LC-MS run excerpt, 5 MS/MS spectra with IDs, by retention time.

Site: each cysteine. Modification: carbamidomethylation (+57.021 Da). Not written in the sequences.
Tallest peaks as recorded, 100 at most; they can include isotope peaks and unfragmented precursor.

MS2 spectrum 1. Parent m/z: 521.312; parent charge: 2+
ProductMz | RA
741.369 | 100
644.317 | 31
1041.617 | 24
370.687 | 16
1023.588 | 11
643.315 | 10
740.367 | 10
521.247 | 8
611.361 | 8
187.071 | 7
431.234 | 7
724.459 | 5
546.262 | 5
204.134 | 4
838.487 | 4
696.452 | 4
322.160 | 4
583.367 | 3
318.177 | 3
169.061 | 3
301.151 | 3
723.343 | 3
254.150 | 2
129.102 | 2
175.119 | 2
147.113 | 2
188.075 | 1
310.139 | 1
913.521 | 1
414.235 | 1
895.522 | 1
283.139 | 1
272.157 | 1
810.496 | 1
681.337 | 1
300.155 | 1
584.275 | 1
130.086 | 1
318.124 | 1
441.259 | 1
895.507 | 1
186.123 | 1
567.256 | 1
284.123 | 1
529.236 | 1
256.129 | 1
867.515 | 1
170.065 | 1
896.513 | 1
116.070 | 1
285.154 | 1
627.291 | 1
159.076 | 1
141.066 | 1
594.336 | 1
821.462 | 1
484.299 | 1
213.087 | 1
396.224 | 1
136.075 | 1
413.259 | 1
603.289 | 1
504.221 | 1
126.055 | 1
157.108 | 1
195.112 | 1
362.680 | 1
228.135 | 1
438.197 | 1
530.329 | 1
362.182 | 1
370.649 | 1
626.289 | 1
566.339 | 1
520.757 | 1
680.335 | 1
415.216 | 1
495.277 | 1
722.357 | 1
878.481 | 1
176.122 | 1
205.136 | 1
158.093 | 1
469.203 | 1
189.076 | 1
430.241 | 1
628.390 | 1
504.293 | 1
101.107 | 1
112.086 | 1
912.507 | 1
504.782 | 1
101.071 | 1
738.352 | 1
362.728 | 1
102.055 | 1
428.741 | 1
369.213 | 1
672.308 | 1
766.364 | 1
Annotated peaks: 147.113 y1 | 204.134 y2 | 318.177 y3 | 530.329 y5 | 441.259 b5 | 611.361 b7 | 362.728 b8++ | 838.487 b9 | 895.507 b10 | 129.102 y1-H2O | 130.086 y1-NH3 | 186.123 y2-H2O | 301.151 y3-NH3 | 414.235 y4-NH3 | 594.336 b7-NH3 | 821.462 b9-NH3 | 878.481 b10-NH3 | 413.259 a5 | 583.367 a7 | 810.496 a9 | 867.515 a10 | 1041.617 precursor | 101.107 immonium K | 112.086 immonium R-NH3 | 205.136 y2 13C | 896.513 b10 13C
Proposed peptide: RGAGVAVLNGK, 0.90

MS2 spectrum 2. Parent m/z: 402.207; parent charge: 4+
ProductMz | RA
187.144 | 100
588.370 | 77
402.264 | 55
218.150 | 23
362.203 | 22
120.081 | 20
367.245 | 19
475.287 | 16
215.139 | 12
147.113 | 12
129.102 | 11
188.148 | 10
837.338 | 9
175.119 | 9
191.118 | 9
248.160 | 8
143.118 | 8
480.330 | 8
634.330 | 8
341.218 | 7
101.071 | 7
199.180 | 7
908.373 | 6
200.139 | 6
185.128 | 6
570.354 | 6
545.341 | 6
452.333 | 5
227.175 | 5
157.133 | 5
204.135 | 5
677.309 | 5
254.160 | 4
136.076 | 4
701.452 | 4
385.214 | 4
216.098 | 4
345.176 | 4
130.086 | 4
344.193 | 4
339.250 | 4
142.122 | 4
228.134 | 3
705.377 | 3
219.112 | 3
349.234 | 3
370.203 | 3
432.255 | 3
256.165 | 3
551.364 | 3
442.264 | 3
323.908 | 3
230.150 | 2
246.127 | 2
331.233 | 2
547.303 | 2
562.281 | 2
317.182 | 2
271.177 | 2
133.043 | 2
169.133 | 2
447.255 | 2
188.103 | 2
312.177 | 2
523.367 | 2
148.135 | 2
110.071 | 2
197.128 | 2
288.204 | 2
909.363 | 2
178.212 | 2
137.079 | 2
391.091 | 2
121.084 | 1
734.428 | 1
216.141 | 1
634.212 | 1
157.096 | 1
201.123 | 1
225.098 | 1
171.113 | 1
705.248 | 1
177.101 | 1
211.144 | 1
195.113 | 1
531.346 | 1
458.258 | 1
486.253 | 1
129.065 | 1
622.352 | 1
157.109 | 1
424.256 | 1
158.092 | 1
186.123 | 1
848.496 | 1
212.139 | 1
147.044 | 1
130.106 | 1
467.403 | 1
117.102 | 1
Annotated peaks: 147.113 y1 | 204.135 y2 | 447.255 y4 | 562.281 y5 | 677.309 y6 | 837.338 y7 | 908.373 y8 | 254.160 b2 | 367.245 b3 | 480.330 b4 | 551.364 b5 | 129.102 y1-H2O | 130.086 y1-NH3 | 186.123 y2-H2O | 349.234 b3-H2O | 175.119 b3-H2O++ | 339.250 a3 | 452.333 a4 | 523.367 a5 | 120.081 immonium F | 133.043 immonium C(cam) | 121.084 immonium F 13C | 130.106 y1-H2O 13C
Proposed peptide: RPLLAFACDDKDGK, 0.99

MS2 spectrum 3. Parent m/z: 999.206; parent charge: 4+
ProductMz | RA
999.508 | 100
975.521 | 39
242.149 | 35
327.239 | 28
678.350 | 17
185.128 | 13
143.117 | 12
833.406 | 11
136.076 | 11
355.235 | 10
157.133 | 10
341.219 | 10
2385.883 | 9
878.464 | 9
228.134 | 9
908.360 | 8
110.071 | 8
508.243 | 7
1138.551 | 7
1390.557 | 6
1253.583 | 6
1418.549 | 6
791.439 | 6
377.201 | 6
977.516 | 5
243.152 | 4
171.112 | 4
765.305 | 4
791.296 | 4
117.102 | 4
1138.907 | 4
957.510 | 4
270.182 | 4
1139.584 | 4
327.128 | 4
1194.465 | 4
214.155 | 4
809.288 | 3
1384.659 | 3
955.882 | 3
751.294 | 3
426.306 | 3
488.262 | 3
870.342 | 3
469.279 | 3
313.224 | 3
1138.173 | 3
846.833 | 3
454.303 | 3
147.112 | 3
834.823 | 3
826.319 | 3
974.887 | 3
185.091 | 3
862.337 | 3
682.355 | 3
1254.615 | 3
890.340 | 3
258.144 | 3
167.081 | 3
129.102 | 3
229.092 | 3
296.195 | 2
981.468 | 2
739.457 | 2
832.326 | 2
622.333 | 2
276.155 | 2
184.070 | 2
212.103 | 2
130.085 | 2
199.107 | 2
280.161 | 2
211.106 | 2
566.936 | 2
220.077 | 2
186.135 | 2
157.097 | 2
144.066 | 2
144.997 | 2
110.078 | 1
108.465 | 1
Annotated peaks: 147.112 y1 | 276.155 y2 | 377.201 y3 | 508.243 y4 | 678.350 y6 | 791.439 y7 | 878.464 y8 | 975.521 y9 | 488.262 y9++ | 1384.659 y12 | 185.128 b2 | 242.149 b3 | 355.235 b4 | 454.303 b5 | 1253.583 b12 | 129.102 y1-H2O | 130.085 y1-NH3 | 258.144 y2-H2O | 957.510 y9-H2O | 157.133 a2 | 214.155 a3 | 327.239 a4 | 426.306 a5 | 143.117 GI-CO internal | 157.097 VG internal | 167.081 PS-H2O internal | 171.112 GI internal | 185.091 PS internal | 212.103 PN internal | 228.134 VQ internal | 270.182 GIV internal | 327.128 PND internal | 341.219 IVQ internal | 110.071 immonium H | 136.076 immonium Y | 243.152 b3 13C
Proposed peptide: LAGIVQPNDGQCHVGSDNHYSASTTMDYPSLGLMTEK, 0.90

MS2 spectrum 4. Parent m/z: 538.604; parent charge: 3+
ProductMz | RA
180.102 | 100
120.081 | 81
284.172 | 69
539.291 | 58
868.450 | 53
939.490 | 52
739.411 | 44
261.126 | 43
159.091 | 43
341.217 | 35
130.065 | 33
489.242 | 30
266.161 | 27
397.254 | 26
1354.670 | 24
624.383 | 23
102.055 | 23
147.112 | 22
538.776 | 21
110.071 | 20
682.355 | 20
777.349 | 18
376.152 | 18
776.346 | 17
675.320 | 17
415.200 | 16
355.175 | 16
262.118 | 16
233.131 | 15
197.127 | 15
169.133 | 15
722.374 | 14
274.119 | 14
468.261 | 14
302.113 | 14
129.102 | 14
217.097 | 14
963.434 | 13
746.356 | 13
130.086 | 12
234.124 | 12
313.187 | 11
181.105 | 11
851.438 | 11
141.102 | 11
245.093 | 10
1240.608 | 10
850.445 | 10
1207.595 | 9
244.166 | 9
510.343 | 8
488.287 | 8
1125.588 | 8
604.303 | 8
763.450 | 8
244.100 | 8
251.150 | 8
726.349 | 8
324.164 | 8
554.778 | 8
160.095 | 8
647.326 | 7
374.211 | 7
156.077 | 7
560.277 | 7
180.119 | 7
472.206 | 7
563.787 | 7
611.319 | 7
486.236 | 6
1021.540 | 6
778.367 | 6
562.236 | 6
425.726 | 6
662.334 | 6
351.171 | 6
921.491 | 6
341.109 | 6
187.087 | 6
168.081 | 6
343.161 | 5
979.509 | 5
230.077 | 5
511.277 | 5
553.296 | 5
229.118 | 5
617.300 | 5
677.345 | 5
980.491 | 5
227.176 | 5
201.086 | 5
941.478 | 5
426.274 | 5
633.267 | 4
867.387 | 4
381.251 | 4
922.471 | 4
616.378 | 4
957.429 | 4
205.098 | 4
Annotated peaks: 147.112 y1 | 284.172 y2 | 397.254 y3 | 510.343 y4 | 624.383 y5 | 739.411 y6 | 868.450 y7 | 939.490 y8 | 1125.588 y9 | 1240.608 y10 | 677.345 y11++ | 261.126 b2 | 374.211 b3 | 489.242 b4 | 675.320 b5 | 746.356 b6 | 129.102 y1-H2O | 130.086 y1-NH3 | 266.161 y2-H2O | 722.374 y6-NH3 | 850.445 y7-H2O | 851.438 y7-NH3 | 425.726 y7-H2O++ | 921.491 y8-H2O | 922.471 y8-NH3 | 554.778 y9-NH3++ | 197.127 b2-CH4SO | 611.319 b5-CH4SO | 682.355 b6-CH4SO | 233.131 a2 | 647.326 a5 | 343.161 DNL internal | 376.152 M(+15.99)LD internal | 415.200 LDW internal | 472.206 EDNL internal | 486.236 LDWA internal | 562.236 M(+15.99)LDW internal | 102.055 immonium E | 110.071 immonium H | 159.091 immonium W | 160.095 immonium W 13C
Proposed peptide: LM(+15.99)LDWAEDNLIHK, 0.99
Further peaks fit a co-eluting peptide: FNFGEEEFKFPPK, 3+, precursor 539.27. Ions: 244.166 y2 | 262.118 b2 | 341.217 y3 | 488.287 y4 | 616.378 y5 | 763.450 y6 | 1021.540 y8 | 1207.595 y10 | 1354.670 y11

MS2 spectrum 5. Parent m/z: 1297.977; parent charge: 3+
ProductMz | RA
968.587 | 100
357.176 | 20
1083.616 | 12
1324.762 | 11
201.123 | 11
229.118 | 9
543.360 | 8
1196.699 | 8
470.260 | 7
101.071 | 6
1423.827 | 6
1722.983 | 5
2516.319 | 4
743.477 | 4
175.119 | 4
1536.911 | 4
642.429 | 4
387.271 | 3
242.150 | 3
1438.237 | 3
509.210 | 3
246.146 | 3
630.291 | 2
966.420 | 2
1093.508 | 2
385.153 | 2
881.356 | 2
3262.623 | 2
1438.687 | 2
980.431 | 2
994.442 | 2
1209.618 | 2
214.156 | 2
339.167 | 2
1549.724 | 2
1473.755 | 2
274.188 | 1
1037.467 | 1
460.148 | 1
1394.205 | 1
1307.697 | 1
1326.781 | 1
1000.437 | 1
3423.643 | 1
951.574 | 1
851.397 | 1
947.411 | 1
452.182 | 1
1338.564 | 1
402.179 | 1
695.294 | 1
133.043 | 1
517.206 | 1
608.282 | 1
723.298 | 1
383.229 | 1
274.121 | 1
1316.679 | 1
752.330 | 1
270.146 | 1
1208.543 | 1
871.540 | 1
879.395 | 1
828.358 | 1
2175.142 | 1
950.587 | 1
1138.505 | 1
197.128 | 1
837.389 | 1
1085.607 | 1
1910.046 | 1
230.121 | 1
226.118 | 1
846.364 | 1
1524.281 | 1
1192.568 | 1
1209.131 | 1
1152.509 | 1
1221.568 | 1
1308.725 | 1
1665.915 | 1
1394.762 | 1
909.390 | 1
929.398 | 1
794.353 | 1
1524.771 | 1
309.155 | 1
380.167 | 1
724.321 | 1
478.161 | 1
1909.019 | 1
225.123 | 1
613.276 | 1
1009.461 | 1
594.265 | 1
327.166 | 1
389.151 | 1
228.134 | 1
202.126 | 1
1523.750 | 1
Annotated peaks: 175.119 y1 | 274.188 y2 | 387.271 y3 | 543.360 y5 | 642.429 y6 | 743.477 y7 | 871.540 y8 | 968.587 y9 | 1083.616 y10 | 1196.699 y11 | 1324.762 y12 | 1423.827 y13 | 1536.911 y14 | 1722.983 y16 | 2175.142 y19 | 1209.131 y22++ | 2516.319 y23 | 3262.623 y31 | 229.118 b2 | 357.176 b3 | 470.260 b4 | 630.291 b5 | 846.364 b7 | 947.411 b8 | 339.167 b3-H2O | 828.358 b7-H2O | 929.398 b8-H2O | 1000.437 b9-H2O | 201.123 a2 | 214.156 LQ-CO internal | 226.118 PQ internal | 228.134 VQ internal | 242.150 LQ internal | 274.121 LC internal | 309.155 PQT-H2O internal | 327.166 PQT internal | 380.167 GGQH internal | 402.179 QLC internal | 478.161 CSET internal | 101.071 immonium Q | 133.043 immonium C(cam) | 202.126 a2 13C | 230.121 b2 13C
Proposed peptide: DLQLCSETASGVDVGGQHEWGELVQLDPQTVGVIVR, 0.99

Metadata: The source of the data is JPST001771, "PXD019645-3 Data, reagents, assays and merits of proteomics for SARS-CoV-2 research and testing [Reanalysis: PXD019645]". Sample conditions: material: cells. enzyme=trypsin. Instrument for these spectra: Orbitrap Fusion Lumos.